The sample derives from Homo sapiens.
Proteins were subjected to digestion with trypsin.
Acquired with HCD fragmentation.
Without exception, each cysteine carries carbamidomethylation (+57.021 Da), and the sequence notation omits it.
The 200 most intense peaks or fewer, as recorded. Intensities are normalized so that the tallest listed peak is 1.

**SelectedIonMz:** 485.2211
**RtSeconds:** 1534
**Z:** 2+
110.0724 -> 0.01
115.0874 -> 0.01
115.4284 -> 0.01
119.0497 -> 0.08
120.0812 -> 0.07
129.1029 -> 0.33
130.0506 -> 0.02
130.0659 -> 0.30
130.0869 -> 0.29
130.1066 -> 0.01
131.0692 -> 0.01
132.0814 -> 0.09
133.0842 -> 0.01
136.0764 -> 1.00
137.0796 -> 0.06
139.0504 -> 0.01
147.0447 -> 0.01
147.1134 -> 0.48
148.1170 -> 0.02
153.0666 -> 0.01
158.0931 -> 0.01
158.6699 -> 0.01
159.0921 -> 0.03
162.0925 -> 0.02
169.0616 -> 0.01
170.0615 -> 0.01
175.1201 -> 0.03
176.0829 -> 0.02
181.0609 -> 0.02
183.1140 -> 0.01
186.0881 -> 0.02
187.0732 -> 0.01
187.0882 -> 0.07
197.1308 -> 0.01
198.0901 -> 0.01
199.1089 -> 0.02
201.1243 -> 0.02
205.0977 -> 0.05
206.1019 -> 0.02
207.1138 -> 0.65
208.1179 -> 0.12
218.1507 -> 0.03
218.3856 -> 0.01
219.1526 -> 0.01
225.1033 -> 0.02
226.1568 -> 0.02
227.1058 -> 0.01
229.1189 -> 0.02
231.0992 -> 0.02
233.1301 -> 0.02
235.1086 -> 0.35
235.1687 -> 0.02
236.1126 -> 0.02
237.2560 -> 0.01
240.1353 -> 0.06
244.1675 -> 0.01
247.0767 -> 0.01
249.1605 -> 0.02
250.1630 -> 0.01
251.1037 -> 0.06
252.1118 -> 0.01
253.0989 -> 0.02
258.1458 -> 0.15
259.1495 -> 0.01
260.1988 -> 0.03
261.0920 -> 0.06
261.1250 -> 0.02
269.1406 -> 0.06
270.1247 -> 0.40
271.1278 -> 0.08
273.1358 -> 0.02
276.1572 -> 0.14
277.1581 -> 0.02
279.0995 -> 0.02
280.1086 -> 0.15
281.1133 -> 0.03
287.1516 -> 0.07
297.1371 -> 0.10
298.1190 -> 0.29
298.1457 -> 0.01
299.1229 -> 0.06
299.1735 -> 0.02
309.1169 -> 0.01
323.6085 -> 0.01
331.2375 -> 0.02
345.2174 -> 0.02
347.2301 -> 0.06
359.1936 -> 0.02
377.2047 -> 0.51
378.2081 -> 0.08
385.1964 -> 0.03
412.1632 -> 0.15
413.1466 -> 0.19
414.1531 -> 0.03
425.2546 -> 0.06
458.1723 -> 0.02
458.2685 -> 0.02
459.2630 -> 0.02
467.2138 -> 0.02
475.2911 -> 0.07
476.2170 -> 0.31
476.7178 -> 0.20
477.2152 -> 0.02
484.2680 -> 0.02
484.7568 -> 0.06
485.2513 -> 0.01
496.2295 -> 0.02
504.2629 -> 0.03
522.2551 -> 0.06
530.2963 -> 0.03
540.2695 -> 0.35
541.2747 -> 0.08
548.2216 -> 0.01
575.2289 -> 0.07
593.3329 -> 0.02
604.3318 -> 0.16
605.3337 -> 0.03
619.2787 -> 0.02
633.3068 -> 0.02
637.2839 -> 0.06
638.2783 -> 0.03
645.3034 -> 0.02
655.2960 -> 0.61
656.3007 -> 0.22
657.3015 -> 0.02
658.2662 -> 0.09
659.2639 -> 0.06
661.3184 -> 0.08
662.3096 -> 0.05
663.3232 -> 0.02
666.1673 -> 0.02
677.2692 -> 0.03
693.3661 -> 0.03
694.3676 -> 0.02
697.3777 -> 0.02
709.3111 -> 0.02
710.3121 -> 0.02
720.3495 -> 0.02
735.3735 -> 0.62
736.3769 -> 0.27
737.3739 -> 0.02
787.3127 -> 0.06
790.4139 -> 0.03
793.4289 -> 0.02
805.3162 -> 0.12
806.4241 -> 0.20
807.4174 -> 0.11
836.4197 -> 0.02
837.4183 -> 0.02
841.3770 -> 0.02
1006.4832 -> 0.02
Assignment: QWDYTEK, confident
Mods: none
Elemental formula: C44H60N10O15
Theoretical neutral mass: 968.4240 Da
Precursor mass error: +3.8 ppm
Matched intensity: 51%
Bond coverage: 6 of 6
From protein: Mediator of RNA polymerase II transcription subunit 12 (MED12, Q93074)
Position in protein: 232-238
Species: Homo sapiens
Residues the ladder does not order: none
Ion assignments: y1 = 147.1134, y2 = 276.1572, y3 = 377.2047, y4 = 540.2695, y5 = 655.2960, y6 = 841.3770, y1-H2O = 129.1029, y1-NH3 = 130.0869, y2-H2O = 258.1458, y3-H2O = 359.1936, y4-H2O = 522.2551, y5-H2O = 637.2839, b2-H2O = 297.1371, b2-NH3 = 298.1190, b3-H2O = 412.1632, b3-NH3 = 413.1466, b4-H2O = 575.2289, b6-H2O = 805.3162, a2 = 287.1516, prec-H2O 2+ = 476.2170, int(TE) = 231.0992, int(DY-CO) = 251.1037, int(DY) = 279.0995, imm Y = 136.0764, imm W = 159.0921, imm Y isotope = 137.0796, y1 isotope = 148.1170, y2-H2O isotope = 259.1495, y2 isotope = 277.1581, b2-NH3 isotope = 299.1229, y3 isotope = 378.2081, b3-NH3 isotope = 414.1531, prec-H2O 2+ isotope = 476.7178, prec-H2O 2+ 2nd isotope = 477.2152, y4 isotope = 541.2747, y5 isotope = 656.3007, y5 2nd isotope = 657.3015